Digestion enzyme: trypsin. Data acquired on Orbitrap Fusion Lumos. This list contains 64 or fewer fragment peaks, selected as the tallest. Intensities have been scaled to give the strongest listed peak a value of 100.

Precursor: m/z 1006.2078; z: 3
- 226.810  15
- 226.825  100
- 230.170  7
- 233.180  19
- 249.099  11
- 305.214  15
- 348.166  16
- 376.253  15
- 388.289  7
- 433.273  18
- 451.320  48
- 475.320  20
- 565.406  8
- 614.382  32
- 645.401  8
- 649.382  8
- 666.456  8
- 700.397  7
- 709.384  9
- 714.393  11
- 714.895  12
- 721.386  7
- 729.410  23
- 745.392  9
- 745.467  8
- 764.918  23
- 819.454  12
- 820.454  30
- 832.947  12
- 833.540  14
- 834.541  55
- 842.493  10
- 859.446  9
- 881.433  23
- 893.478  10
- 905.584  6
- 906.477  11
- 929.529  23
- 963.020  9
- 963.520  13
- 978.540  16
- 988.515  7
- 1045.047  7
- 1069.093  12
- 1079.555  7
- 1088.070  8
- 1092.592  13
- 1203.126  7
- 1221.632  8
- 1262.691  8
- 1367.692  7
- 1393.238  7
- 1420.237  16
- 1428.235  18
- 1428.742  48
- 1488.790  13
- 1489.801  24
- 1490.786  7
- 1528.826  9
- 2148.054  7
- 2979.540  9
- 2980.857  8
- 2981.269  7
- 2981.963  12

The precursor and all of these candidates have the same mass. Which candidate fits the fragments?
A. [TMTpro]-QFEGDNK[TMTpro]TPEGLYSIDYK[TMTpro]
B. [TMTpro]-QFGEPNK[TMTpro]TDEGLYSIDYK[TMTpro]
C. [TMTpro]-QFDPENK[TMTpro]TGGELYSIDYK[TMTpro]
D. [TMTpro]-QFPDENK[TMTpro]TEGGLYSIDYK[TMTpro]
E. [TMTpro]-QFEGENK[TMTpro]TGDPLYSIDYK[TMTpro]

Option A. How many b and y ions does each candidate match? 17 for A, 11 for B, 10 for C, 11 for D and 12 for E.

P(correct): 99%
Annotation:
cleaved tag	305.21
b1+	433.27
y1+	451.32
y2+	614.38
b3+	709.38
b7++	714.39
b7++ 13C	714.90
y3+	729.41
b8++	764.92
y4+	842.49
b5+	881.43
b11++	906.48
y5+	929.53
b12++	963.02
b12++ 13C	963.52
b14-NH3++	1079.56
b14++	1088.07
y6+	1092.59
y8+	1262.69
y10+	1488.79
b8+	1528.83